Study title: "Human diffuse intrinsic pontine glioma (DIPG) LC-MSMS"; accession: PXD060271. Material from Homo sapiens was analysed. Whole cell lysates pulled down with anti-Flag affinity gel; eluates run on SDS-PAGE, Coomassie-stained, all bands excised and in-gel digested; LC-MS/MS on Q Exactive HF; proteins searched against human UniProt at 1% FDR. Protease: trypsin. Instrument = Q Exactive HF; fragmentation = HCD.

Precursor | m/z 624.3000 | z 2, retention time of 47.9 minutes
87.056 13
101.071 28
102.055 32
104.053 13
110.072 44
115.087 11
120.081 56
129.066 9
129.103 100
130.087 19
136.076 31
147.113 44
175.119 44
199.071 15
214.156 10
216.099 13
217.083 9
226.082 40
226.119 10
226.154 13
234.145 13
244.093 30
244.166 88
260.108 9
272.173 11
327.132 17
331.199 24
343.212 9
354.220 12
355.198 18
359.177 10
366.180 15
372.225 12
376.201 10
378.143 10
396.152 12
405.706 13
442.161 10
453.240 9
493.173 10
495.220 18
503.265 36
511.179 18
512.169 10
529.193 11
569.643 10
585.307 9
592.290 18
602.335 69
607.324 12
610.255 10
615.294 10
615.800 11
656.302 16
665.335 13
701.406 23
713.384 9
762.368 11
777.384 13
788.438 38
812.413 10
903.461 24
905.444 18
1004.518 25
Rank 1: ENTDSVVMQPK
Confidence: 0.99
Elemental formula: C51H86N14O20S | Mass error: -0.7 ppm | Intensity explained: 60% | Bond coverage: 9 of 10 | Organism: Homo sapiens
Peak annotations:
- 87.056: immonium N
- 101.071: immonium Q
- 102.055: a1
- 104.053: immonium M
- 129.103: y1-18
- 130.087: y1-17
- 147.113: y1
- 199.071: int. TD-18
- 216.099: a2
- 217.083: int. TD
- 226.082: b2-18
- 226.119: int. QP
- 226.154: y2-18
- 244.093: b2
- 244.166: y2
- 260.108: int. MQ
- 327.132: b3-18
- 355.198: y3-17
- 359.177: int. VMQ
- 372.225: y3
- 442.161: b4-18
- 503.265: y4
- 529.193: b5-18
- 585.307: y5-17
- 602.335: y5
- 615.294: parent-18(2+)
- 615.800: parent-18(2+) iso1
- 701.406: y6
- 788.438: y7
- 903.461: y8
- 1004.518: y9